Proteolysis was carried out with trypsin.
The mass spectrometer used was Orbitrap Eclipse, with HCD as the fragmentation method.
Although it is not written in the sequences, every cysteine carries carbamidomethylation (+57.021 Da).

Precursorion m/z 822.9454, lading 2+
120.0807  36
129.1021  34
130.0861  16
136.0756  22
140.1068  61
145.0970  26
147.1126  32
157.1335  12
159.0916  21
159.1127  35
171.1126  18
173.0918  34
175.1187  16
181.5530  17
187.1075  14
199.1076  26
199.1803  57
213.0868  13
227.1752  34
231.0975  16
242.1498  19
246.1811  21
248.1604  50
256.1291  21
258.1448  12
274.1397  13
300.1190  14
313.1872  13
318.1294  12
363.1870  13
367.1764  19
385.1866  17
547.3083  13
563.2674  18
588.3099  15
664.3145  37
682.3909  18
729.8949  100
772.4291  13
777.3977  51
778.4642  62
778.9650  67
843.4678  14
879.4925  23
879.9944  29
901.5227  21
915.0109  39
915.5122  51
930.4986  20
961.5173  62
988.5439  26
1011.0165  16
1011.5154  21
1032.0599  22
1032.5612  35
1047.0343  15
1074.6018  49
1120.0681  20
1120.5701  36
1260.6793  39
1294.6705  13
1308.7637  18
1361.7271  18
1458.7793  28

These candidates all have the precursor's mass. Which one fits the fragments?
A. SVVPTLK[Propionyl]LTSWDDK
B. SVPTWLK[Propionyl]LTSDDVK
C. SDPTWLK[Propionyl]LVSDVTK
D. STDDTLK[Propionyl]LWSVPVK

B, that is, SVPTWLK[Propionyl]LTSDDVK.

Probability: 90%
Fragment assignments: y1-H2O 129.1021, y1-NH3 130.0861, y1 147.1126, immonium W 159.0916, a2 159.1127, b2 187.1075, y2 246.1811, PTW-H2O internal 367.1764, PTW internal 385.1866, y5 563.2674, y6 664.3145, PTWLK[Propionyl] internal 682.3909, y12(2+) 729.8949, y7 777.3977, y8 961.5173, y9 1074.6018, y10 1260.6793, y11 1361.7271, y12 1458.7793